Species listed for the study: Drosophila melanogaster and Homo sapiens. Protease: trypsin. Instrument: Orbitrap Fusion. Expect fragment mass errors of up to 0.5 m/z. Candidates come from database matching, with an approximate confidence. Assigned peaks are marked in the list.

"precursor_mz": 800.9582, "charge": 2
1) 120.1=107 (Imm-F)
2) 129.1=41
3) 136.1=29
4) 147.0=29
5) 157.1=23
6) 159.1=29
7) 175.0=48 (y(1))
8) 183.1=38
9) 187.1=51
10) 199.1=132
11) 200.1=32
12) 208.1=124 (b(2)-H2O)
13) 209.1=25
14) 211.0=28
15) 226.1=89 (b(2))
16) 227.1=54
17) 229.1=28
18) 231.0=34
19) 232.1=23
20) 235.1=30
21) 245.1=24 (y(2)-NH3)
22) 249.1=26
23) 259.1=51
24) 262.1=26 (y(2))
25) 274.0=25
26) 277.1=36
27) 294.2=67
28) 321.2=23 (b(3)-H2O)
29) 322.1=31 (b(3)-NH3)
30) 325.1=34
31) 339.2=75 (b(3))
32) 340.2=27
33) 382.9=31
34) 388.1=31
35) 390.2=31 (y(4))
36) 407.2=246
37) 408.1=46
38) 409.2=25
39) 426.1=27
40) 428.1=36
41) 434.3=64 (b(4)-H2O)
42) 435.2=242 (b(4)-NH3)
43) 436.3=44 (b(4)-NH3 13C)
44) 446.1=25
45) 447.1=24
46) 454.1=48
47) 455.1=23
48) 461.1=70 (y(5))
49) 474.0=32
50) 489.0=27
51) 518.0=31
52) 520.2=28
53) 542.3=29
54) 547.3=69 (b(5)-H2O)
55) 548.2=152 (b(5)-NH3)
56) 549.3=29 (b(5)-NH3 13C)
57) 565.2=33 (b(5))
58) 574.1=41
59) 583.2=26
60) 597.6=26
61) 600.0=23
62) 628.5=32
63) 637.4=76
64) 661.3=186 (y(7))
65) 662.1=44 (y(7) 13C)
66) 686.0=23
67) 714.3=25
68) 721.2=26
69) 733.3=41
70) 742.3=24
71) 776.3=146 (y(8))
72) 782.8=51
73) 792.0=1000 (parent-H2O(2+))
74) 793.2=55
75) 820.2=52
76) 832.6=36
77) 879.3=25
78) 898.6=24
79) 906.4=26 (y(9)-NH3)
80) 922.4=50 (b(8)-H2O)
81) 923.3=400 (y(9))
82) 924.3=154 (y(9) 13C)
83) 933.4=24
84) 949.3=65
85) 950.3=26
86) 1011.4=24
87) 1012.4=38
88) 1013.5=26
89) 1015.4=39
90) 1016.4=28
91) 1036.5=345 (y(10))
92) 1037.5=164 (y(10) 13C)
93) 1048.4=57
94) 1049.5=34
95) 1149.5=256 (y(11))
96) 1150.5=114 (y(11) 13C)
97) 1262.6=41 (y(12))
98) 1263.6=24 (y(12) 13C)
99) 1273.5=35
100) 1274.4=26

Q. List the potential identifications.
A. QPLILIFDSLAGASR [99%]

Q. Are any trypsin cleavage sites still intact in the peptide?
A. No, none.

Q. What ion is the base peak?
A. The ion observed at m/z 792.0 is parent-H2O(2+). It represents the whole peptide after loss of water.